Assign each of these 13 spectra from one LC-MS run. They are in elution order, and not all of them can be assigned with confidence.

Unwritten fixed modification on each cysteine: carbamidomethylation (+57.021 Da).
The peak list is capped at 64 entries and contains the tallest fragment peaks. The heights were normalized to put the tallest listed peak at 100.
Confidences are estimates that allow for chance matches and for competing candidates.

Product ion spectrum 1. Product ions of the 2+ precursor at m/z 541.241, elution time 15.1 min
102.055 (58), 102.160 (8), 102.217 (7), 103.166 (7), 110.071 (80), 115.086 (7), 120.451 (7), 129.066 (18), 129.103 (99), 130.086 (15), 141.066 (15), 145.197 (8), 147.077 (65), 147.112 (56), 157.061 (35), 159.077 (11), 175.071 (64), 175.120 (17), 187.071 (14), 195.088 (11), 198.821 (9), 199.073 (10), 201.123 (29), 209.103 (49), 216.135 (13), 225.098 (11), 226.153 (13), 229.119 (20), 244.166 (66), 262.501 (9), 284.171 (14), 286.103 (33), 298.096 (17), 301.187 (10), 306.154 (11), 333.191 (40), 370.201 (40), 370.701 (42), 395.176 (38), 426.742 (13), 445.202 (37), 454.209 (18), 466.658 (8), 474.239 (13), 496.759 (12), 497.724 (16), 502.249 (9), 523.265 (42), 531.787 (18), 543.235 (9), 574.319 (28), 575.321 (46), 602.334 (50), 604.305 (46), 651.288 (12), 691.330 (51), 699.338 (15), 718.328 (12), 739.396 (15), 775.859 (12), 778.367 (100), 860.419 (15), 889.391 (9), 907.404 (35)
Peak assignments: 129.103 y1-H2O, 102.055 E immonium, 147.112 y1, 454.209 y7^2, 130.086 y1-NH3
Peptide: (carb)-MESSRWDK
P(correct): 0.65
Other possibilities: SSSTYTFCK isolated at M+1 0.05
Another sequence also explains some of the peaks.

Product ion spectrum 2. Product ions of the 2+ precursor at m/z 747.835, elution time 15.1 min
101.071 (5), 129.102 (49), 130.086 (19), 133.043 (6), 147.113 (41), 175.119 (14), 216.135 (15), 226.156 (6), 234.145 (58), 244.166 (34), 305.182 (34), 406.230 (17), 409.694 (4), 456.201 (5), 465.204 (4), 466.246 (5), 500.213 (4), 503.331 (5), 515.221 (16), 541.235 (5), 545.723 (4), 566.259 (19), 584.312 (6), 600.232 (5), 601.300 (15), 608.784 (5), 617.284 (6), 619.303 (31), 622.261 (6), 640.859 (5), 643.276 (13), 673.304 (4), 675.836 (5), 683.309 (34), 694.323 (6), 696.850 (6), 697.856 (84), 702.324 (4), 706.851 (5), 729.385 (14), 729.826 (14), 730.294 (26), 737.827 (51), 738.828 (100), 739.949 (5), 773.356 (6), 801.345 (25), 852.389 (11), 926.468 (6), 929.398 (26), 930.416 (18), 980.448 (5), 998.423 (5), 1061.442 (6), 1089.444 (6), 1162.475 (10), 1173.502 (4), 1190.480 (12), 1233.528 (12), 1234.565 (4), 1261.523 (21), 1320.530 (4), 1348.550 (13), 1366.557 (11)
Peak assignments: 738.828 precursor-H2O^2, 234.145 y2, 129.102 y1-H2O, 147.113 y1, 305.182 y3, 683.309 y12^2, 929.398 b8, 801.345 b7, 1261.523 b11, 130.086 y1-NH3, 566.259 y5, 406.230 y4, 515.221 b4, 216.135 y2-H2O, 1348.550 b12, 643.276 b5, 1233.528 a11, 1190.480 b10, 852.389 y8, 133.043 C(cam) immonium, 1089.444 b9, 622.261 b11-H2O^2, 1061.442 a9, 694.323 y6, 773.356 a7, 617.284 y11-H2O^2, 456.201 b8-H2O^2, 980.448 y9, 101.071 Q immonium, 1234.565 y11-NH3, 465.204 b8^2
Peptide: ENRDQSAQCTASK
P(correct): 0.99

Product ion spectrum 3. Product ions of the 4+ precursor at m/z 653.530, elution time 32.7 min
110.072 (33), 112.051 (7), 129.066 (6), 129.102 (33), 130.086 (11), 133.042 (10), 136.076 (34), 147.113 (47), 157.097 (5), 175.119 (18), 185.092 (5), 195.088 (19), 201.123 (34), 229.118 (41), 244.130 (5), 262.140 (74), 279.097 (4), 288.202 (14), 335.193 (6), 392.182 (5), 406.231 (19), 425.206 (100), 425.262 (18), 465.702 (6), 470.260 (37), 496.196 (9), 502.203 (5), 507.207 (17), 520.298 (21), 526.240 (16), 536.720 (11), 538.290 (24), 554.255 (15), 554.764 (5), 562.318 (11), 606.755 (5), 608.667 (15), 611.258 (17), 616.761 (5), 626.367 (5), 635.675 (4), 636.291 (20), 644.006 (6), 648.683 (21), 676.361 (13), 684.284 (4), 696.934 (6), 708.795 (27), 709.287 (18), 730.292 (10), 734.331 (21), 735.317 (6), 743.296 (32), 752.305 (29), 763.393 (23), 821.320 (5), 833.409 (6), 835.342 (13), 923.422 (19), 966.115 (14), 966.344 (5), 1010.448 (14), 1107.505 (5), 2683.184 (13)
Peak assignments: 147.113 y1, 110.072 H immonium, 129.102 y1-H2O, 743.296 b15-H2O^2, 752.305 b15^2, 708.795 b14^2, 763.393 y8, 195.088 b2, 923.422 y9, 406.231 y4, 554.255 y11^2, 1010.448 y10, 835.342 b17-H2O^2, 676.361 y7, 536.720 b10^2, 562.318 y6, 130.086 y1-NH3, 133.042 C(cam) immonium, 335.193 y3, 606.755 b12-H2O^2, 821.320 b8, 1107.505 y11
Peptide: HGPSSSHMHNTGADSPSCSNGVASTK isolated at M+1
P(correct): 0.90

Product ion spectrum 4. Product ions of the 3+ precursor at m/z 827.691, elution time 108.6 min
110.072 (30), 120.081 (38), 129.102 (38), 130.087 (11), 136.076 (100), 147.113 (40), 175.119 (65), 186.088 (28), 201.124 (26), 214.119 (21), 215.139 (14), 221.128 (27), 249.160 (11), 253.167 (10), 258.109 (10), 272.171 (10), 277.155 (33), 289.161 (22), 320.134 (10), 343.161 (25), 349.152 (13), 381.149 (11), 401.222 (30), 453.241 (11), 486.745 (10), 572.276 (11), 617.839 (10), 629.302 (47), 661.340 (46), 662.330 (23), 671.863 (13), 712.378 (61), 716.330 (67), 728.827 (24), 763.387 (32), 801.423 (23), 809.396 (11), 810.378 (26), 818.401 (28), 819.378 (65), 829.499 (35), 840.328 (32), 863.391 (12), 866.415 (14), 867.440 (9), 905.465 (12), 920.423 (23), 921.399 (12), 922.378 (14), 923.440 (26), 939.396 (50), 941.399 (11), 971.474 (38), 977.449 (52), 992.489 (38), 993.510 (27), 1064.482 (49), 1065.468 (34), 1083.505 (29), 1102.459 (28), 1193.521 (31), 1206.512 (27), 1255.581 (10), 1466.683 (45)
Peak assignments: 136.076 Y immonium, 716.330 y7, 175.119 y1, 977.449 y10, 939.396 b9, 1064.482 y11, 629.302 y6, 120.081 F immonium, 840.328 b8, 1193.521 y12, 110.072 H immonium, 1102.459 b10, 920.423 y9, 289.161 y2, 922.378 b9-NH3, 349.152 int. YGQ, 921.399 b9-H2O, 863.391 y8, 381.149 b3, 572.276 y5
Peptide: QDHPSSMGVYGQESGGFSGPGENR isolated at M+1
P(correct): 0.90

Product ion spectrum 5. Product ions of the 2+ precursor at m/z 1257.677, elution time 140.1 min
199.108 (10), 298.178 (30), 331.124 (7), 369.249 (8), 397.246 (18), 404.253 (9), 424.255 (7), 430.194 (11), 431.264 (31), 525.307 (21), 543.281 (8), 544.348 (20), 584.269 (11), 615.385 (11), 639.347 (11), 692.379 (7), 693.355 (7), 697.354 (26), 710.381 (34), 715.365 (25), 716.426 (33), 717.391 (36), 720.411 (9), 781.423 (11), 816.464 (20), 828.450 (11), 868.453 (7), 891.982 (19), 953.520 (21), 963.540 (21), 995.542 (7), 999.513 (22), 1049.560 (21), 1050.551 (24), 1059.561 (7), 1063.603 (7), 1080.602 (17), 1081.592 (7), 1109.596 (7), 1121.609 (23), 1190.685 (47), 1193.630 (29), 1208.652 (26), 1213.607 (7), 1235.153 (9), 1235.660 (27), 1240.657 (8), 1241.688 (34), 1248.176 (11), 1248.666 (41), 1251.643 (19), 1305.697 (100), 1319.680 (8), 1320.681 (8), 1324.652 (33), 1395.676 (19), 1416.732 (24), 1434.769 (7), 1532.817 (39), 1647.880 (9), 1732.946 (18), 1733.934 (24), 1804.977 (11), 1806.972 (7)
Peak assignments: 1305.697 b13, 1248.666 precursor-NH3^2, 1532.817 y15, 717.391 y7, 710.381 b7, 298.178 b3, 1208.652 b12, 1050.551 y21-NH3^2, 1416.732 y14-NH3, 1121.609 y11, 525.307 b5, 953.520 y9, 963.540 b10-H2O, 816.464 y8, 1732.946 y17, 397.246 b4, 1080.602 b11, 781.423 b8, 639.347 b6, 1248.176 precursor-H2O^2, 199.108 b2, 404.253 y4, 369.249 a4, 692.379 b7-H2O, 693.355 b7-NH3, 868.453 b9, 424.255 int. PVVQ
Peptide: TPVVQNAASIVQPSPAHVGQQGLSK isolated at M+1
P(correct): 0.90

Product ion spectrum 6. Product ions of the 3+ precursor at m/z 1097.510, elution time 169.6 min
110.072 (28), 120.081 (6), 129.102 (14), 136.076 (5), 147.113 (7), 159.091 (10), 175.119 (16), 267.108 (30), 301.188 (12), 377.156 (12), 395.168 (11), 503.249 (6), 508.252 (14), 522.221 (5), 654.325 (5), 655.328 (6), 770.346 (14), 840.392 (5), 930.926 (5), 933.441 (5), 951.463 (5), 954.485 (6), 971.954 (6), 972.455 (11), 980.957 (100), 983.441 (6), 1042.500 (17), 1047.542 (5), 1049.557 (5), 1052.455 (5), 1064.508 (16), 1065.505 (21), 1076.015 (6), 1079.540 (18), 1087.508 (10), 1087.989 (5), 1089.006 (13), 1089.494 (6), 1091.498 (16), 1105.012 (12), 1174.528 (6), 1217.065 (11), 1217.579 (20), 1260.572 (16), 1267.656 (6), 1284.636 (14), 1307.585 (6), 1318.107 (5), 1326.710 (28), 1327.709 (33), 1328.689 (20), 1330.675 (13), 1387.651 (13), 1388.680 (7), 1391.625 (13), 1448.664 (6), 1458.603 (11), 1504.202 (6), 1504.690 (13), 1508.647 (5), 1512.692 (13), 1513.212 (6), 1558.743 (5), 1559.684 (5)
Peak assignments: 267.108 b2, 110.072 H immonium, 1091.498 precursor-NH3^3, 175.119 y1, 1260.572 y24^2, 770.346 b6, 508.252 b4, 1330.675 y12, 1391.625 y26^2, 1387.651 y13, 377.156 b3-H2O, 395.168 b3, 1217.065 y23^2, 1076.015 y20^2, 120.081 F immonium, 655.328 b5, 1318.107 y25^2
Peptide: HEQIFDSPQGPNFNGPHGPGNQSFSNPLNR isolated at M+1
P(correct): 0.85

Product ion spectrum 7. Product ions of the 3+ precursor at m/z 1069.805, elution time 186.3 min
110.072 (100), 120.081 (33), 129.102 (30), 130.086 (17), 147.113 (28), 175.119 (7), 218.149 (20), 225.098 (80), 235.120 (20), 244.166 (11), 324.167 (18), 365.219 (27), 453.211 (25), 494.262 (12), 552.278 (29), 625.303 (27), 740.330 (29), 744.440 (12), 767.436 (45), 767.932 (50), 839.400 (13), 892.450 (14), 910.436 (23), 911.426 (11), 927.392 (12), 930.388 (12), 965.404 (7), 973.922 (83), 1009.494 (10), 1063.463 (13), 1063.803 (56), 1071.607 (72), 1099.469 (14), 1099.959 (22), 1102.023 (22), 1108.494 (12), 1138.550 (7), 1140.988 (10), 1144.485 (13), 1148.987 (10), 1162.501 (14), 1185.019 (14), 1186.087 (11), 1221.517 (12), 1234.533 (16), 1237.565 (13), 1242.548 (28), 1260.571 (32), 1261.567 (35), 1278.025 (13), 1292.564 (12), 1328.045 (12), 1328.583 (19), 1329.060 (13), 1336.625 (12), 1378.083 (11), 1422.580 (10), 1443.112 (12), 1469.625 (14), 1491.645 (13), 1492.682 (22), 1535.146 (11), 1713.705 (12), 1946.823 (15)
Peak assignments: 110.072 H immonium, 973.922 y17^2, 225.098 b2, 1063.803 precursor-NH3^3, 1261.567 b11 isotope, 120.081 F immonium, 1260.571 b11, 129.102 y1-H2O, 552.278 b5, 740.330 y6, 147.113 y1, 1242.548 b11-H2O, 365.219 y3, 625.303 y5, 453.211 b4, 910.436 y8, 235.120 int. PH, 218.149 y2, 324.167 b3, 130.086 y1-NH3, 1946.823 y17, 1469.625 y13, 1099.469 b19^2, 1491.645 y26^2, 839.400 y7, 1144.485 b10-NH3, 1063.463 precursor-H2O^3, 1328.045 y23^2, 927.392 b8, 494.262 y4, 1009.494 y9, 1148.987 b20^2, 965.404 y17-NH3^2, 1138.550 y10
Peptide: HSVEVTNCFSVPHNESEDEVAVDMEFAK isolated at M+1
P(correct): 0.35
Other possibilities: HSVEVTNCFSVPHN(deam)ESEDEVAVDMEFAK 0.30; HSVEVTN(deam)CFSVPHNESEDEVAVDMEFAK 0.20

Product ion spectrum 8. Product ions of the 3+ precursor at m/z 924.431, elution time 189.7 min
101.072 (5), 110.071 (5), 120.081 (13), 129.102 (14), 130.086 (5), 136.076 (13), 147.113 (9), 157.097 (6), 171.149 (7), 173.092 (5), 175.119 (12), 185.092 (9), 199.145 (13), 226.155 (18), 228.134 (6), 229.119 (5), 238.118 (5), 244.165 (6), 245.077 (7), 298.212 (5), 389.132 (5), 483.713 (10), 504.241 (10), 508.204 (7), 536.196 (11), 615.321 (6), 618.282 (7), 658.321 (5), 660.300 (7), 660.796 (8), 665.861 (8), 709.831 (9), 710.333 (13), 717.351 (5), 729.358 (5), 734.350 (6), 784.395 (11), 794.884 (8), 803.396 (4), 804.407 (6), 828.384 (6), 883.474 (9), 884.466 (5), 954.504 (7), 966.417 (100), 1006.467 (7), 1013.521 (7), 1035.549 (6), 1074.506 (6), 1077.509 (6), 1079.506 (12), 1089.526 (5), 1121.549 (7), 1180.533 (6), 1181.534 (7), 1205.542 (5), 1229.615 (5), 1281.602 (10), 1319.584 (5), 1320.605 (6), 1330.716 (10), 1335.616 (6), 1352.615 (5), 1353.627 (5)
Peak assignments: 966.417 y8, 226.155 int. PK, 710.333 b13^2 isotope, 120.081 F immonium, 136.076 Y immonium, 175.119 y1, 1079.506 y9, 536.196 b5, 504.241 y4, 1281.602 y11, 483.713 y8^2, 185.092 int. PS, 709.831 b13^2, 660.796 b12^2 isotope, 245.077 b2, 660.300 b12^2, 508.204 a5, 1181.534 y10 isotope, 1180.533 y10, 157.097 int. PS-CO, 1335.616 y12-NH3, 1353.627 y12 isotope, 1352.615 y12, 717.351 y13-H2O^2, 1319.584 b12, 658.321 int. PPSYNV, 173.092 int. AT, 389.132 b4, 1205.542 b11
Peptide: DESGFPKPPSYNVATTLPSYDEAER isolated at M+1
P(correct): 0.85

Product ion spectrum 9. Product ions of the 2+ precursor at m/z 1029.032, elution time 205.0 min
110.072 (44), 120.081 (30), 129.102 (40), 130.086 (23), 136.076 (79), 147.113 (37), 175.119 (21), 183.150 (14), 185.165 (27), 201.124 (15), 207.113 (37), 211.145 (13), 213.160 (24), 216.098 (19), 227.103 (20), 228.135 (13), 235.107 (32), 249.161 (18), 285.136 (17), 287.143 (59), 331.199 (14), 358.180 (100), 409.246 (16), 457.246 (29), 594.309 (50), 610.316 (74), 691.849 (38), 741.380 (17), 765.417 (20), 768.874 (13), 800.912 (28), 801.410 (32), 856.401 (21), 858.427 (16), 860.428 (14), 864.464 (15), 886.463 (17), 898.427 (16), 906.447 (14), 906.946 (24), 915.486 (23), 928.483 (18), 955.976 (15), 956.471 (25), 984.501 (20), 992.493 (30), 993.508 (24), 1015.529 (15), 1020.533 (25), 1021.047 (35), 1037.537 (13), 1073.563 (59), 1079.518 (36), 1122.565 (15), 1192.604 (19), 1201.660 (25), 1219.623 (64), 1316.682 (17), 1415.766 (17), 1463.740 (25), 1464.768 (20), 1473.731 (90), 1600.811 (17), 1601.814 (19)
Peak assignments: 358.180 b3, 136.076 Y immonium, 1073.563 y10, 287.143 b2, 594.309 b5, 110.072 H immonium, 129.102 y1-H2O, 147.113 y1, 801.410 y14^2 isotope, 120.081 F immonium, 457.246 b4, 800.912 y14^2, 1201.660 y11, 956.471 b17^2 isotope, 1463.740 y13, 1020.533 precursor-NH3^2, 906.946 b16^2 isotope, 130.086 y1-NH3, 856.401 b7, 765.417 y6, 227.103 int. PE, 984.501 b8, 1601.814 y14 isotope, 1600.811 y14, 741.380 b6, 1316.682 y12, 285.136 int. HF, 409.246 y3, 955.976 b17^2, 906.447 b16^2, 228.135 int. NL
Peptide: (ac)-MLAVHFDKPGGPENLYVK
P(correct): 0.99

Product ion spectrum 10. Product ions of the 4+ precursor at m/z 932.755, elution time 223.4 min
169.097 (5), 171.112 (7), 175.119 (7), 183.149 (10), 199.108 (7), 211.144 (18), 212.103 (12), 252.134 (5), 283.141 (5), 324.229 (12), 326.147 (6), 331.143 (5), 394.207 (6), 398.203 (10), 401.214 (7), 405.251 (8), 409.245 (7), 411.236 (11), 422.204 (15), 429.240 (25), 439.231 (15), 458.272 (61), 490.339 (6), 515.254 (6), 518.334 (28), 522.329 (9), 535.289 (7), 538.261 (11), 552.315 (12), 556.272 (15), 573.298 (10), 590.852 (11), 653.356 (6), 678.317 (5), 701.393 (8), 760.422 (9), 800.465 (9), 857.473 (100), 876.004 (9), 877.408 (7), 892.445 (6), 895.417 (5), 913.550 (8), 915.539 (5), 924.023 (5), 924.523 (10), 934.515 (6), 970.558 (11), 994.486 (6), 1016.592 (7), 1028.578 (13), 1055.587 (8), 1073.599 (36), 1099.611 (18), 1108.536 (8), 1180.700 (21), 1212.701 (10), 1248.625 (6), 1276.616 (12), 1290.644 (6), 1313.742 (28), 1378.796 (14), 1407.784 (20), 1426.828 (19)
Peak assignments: 857.473 y9, 1073.599 b11, 518.334 int. PPPLL, 429.240 y9^2, 1180.700 y12, 556.272 b6, 1378.796 y14, 212.103 int. GGP, 324.229 int. PLL, 590.852 y12^2, 970.558 y10, 538.261 b6-H2O, 398.203 int. PATQ, 522.329 int. PTPLL, 760.422 y8, 1055.587 b11-H2O, 405.251 int. PPPL, 409.245 int. PTPL, 283.141 int. GGPA
Peptide: ASPATQPPPLLPPSATGPDATVGGPAPTPLLPPSATASVK isolated at M+1
P(correct): 0.60

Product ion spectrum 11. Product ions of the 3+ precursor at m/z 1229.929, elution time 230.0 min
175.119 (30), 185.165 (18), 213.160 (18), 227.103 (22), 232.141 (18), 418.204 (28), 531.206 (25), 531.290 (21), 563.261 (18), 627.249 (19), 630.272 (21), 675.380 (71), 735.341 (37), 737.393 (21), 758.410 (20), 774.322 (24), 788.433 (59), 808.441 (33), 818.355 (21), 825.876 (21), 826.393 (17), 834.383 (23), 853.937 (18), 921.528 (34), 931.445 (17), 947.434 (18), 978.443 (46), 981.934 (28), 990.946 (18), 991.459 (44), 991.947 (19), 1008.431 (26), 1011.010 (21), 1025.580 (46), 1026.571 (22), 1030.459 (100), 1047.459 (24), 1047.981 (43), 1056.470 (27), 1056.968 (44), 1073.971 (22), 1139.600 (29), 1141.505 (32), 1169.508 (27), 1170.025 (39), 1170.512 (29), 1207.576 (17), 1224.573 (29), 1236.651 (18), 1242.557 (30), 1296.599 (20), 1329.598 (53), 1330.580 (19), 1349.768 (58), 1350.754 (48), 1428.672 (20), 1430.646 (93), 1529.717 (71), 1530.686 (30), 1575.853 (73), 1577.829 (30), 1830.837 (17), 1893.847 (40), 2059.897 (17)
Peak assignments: 1575.853 y15, 675.380 y13^2, 788.433 y15^2, 1349.768 y13, 1329.598 b11-NH3, 1025.580 y10, 1056.968 b18^2 isotope, 1893.847 b16, 175.119 y1, 1139.600 y11, 981.934 b17-H2O^2, 418.204 y4, 1169.508 b20^2, 1056.470 b18^2, 1008.431 b8, 774.322 b6, 1047.459 b18-H2O^2, 834.383 b14^2, 227.103 int. PE, 825.876 b14-NH3^2, 531.290 y5, 758.410 y7, 627.249 b5, 232.141 y2, 947.434 b16^2, 853.937 y16^2, 990.946 b17^2
Peptide: MTEQHFPHPIQSFSPESMPEPLNGPINILGEGR isolated at M+1
P(correct): 0.90

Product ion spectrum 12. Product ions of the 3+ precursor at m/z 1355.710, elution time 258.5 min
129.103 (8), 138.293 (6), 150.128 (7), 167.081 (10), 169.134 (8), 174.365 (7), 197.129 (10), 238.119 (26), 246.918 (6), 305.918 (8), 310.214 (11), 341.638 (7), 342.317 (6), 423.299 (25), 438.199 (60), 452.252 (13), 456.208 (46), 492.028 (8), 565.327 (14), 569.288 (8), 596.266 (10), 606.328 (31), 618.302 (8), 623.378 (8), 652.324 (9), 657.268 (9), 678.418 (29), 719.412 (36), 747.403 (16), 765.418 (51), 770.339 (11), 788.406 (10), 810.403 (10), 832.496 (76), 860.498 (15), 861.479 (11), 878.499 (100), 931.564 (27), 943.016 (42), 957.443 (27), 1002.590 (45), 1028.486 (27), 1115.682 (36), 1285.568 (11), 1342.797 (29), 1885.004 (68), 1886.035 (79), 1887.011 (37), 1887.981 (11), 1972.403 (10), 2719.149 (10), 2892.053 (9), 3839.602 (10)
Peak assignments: 878.499 b9, 832.496 y7, 1885.004 y17, 438.199 b5-H2O, 765.418 b8, 456.208 b5, 1002.590 y9, 943.016 y17^2, 1115.682 y10, 719.412 y6, 606.328 y5, 1342.797 y12, 931.564 y8, 423.299 int. PVIL, 747.403 b8-H2O, 860.498 b9-H2O, 452.252 int. PSAPV, 1887.981 b19-H2O, 310.214 int. PVI, 197.129 int. PV, 657.268 int. PADMQN, 652.324 b7, 129.103 y1-H2O, 169.134 int. PV-CO
Peptide: EAPSAPVILPSAEQTTLEASSTPADMQNILAVLLSQLMK
P(correct): 0.90

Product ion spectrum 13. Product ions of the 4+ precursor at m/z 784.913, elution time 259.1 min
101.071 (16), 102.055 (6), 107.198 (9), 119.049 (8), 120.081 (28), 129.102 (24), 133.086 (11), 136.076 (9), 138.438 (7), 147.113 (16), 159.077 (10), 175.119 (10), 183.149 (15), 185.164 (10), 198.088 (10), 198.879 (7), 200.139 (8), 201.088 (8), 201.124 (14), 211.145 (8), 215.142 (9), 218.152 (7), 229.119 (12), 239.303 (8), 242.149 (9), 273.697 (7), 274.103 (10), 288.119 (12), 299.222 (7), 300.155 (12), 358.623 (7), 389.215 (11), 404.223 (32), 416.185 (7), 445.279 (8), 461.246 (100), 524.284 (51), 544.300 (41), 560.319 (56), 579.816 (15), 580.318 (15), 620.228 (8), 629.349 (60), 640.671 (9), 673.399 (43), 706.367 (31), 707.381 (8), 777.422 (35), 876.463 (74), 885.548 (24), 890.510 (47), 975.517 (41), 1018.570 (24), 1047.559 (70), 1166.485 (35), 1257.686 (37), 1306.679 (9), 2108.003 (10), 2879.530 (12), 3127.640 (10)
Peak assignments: 461.246 y5, 560.319 y6, 524.284 int. PVQQA, 890.510 b9, 673.399 y7, 777.422 b8, 404.223 y4, 885.548 y9, 1018.570 b10, 101.071 Q immonium, 288.119 int. SAE, 175.119 y1, 102.055 E immonium
Peptide: VPGPVQQALQSAEMSLDEIEQVILVGGATR isolated at M+1
P(correct): 0.70
Other possibilities: VPGPVQQALQSAEMSLDEIEQ(deam)VILVGGATR 0.15
The extra dalton could be deamidation or an isotope peak.

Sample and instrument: Taxonomy: Homo sapiens. Conditions of this sample: material: cell line; strain: A2780CP70. The peptides result from digestion with trypsin. Fragmentation technique: HCD.